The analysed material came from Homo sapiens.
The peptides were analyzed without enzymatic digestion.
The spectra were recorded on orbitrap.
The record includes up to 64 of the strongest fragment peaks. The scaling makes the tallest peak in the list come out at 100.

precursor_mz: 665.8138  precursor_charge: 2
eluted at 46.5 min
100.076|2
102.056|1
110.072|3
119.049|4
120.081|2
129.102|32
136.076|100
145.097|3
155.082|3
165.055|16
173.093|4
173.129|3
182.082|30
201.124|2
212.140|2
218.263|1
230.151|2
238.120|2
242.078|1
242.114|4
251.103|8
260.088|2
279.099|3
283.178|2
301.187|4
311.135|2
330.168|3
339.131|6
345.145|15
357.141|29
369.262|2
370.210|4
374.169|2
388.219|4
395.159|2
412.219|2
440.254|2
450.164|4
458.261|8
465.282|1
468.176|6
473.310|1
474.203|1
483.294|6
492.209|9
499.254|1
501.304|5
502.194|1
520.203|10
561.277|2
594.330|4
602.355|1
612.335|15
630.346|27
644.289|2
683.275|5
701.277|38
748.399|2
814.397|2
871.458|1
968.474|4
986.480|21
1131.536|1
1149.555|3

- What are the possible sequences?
  - ATKSIEPGSDYY, probability 99%

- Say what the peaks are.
  102.056  E immonium
136.076  Y immonium
145.097  a2
155.082  b2-H2O
173.093  b2
173.129  int(SI-CO)
182.082  y1
201.124  int(SI)
212.140  int(TK-H2O)
230.151  int(TK)
242.078  int(GSD-H2O)
242.114  int(PGS)
251.103  int(DY-CO)
260.088  int(GSD)
279.099  int(DY)
283.178  b3-H2O
301.187  b3
330.168  int(SIE)
345.145  y2
357.141  int(PGSD)
370.210  b4-H2O
388.219  b4
458.261  int(KSIE)
473.310  a5
483.294  b5-H2O
501.304  b5
520.203  int(PGSDY)
602.355  a6
612.335  b6-H2O
630.346  b6
683.275  y6-H2O
701.277  y6
871.458  b9
968.474  b10-H2O
986.480  b10
1131.536  b11-H2O
1149.555  b11

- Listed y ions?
  y1, y2 and y6.